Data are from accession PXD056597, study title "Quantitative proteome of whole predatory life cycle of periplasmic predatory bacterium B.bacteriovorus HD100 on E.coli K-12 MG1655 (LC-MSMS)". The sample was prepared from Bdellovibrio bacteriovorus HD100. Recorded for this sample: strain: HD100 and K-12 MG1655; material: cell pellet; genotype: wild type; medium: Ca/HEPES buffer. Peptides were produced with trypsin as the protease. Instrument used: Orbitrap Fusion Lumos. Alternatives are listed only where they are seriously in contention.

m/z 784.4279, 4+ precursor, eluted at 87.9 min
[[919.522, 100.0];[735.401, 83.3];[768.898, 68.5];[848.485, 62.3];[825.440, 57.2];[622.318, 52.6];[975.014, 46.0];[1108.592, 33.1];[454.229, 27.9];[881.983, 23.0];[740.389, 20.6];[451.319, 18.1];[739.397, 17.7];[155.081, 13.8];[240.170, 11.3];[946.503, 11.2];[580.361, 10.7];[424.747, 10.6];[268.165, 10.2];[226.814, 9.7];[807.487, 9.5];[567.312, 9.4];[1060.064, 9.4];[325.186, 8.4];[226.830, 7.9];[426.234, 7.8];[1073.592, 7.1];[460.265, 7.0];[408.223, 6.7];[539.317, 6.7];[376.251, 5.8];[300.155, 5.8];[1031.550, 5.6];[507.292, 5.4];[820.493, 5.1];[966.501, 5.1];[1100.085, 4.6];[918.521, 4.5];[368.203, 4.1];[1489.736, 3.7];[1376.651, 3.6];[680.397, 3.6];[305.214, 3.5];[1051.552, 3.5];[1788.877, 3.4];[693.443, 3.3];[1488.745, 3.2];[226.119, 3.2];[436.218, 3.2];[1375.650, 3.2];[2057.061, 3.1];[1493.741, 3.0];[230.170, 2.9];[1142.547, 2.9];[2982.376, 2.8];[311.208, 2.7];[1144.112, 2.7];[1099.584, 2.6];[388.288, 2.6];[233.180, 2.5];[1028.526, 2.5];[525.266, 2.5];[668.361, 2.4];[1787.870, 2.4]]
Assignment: [TMTpro]-AMDLLAPGIGEIIGGSQREDNLEK[TMTpro]
Assignment confidence: confident
Calculated mass: 3133.6938 Da | Precursor error: -3.6 ppm | Matched intensity: 85% | Backbone bonds with an ion: 20 of 23 | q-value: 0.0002 | Protein: Asparagine--tRNA ligase (asnS, Q6MP15) | Species: Bdellovibrio bacteriovorus | Stretches of unproven order: G15-S16, Q17-R18, E19-D20
Assigned peaks: y1 = 451.32, y2 = 580.36, y3 = 693.44, y4 = 807.49, y6 = 1051.55, y8(2+) = 668.36, y10(2+) = 740.39, y11(2+) = 768.90, y12(2+) = 825.44, y13(2+) = 881.98, y14(2+) = 946.50, y15(2+) = 975.01, y16(2+) = 1031.55, y17(2+) = 1060.06, y18(2+) = 1108.59, y18(3+) = 739.40, y19(2+) = 1144.11, b1 = 376.25, b2 = 507.29, b3 = 622.32, b4 = 735.40, b5 = 848.49, b6 = 919.52, b8 = 1073.59, y15-NH3(2+) = 966.50, y18-H2O(2+) = 1099.58, y18-NH3(2+) = 1100.09, a5 = 820.49, int(PG) = 155.08, int(APG) = 226.12, int(PGI) = 268.17, int(IGE) = 300.16, int(PGIG) = 325.19, int(PGIGE) = 454.23, int(PGIGEI) = 567.31, whole tag = 305.21